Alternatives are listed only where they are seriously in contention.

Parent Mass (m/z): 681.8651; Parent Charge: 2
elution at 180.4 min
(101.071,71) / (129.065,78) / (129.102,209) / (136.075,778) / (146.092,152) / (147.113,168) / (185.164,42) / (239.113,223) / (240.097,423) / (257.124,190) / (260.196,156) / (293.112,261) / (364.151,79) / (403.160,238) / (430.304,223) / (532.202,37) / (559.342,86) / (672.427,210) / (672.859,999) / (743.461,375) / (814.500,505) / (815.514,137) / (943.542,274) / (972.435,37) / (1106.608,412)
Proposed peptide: QQYEAALEGLLK
Posterior probability: 0.99
Other possibilities: none close
Modified residues: none | Calculated monoisotopic mass: 1361.7191 Da | Backbone bonds with an ion: 9 of 11 | Source protein: Thioredoxin (trx, Q88QI2) | Species: Pseudomonas putida | Precursor neutral mass: 1361.716 Da | Residues whose order the peaks leave open: G9-L10
Peak annotations:
147.113	y1
260.196	y2
430.304	y4
559.342	y5
672.427	y6
743.461	y7
814.500	y8
943.542	y9
1106.608	y10
257.124	b2
129.102	y1-H2O
239.113	b2-H2O
240.097	b2-NH3
403.160	b3-NH3
532.202	b4-NH3
972.435	b9-H2O
101.071	a1
672.859	parent-H2O(2+)
293.112	YE internal
364.151	YEA internal
136.075	Imm-Y

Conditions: Sample organism: Pseudomonas putida KT2440. Experimental condition: strain: PaW85 (KT2440 isogenic); material: whole cells; genotype: rluA deletion; medium: M9 glucose + casamino acids; time: mid-log phase. Proteolytic enzyme: trypsin. Run on LTQ Orbitrap XL.